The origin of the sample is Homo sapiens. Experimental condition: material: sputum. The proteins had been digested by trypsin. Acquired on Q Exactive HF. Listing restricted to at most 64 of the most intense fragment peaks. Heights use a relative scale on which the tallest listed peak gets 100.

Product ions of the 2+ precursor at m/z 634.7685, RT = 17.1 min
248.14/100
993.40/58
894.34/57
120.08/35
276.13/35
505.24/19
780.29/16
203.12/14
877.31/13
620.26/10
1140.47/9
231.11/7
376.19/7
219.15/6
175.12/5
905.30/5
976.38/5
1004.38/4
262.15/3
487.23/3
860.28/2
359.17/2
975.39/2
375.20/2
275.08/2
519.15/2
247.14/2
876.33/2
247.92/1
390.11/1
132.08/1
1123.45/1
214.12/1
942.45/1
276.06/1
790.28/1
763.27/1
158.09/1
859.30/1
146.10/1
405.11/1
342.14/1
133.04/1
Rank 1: [+57.0215]-AFVNC[+57.0215]DENSR, probability 0.85; alternatively another sequence or form, probability 0.15
PTMs: carbamidomethylation on the N-terminus and carbamidomethylation on C5; Elemental formula: C50H77N17O20S; Theoretical neutral mass: 1267.5251 Da; Mass error: -2.1 ppm; Share of listed intensity explained: 91%; Cleavages seen: 9 of 9; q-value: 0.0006; Taxon: Homo sapiens
Peaks accounted for: imm F = 120.08 | imm C(cam) = 133.04 | y1-NH3 = 158.09 | y1 = 175.12 | int(VN) = 214.12 | int(FV-CO) = 219.15 | int(FV) = 247.14 | a2 = 248.14 | y2 = 262.15 | int(NC[+57.0215]) = 275.08 | int(C[+57.0215]D) = 276.06 | b2 = 276.13 | y3-NH3 = 359.17 | b3 = 375.20 | y3 = 376.19 | int(NC[+57.0215]D) = 390.11 | int(C[+57.0215]DE) = 405.11 | y4-H2O = 487.23 | y4 = 505.24 | int(NC[+57.0215]DE) = 519.15 | y5 = 620.26 | y6-NH3 = 763.27 | y6 = 780.29 | b7-NH3 = 876.33 | y7-NH3 = 877.31 | y7 = 894.34 | y8-H2O = 975.39 | y8-NH3 = 976.38 | y8 = 993.40 | y9-NH3 = 1123.45 | y9 = 1140.47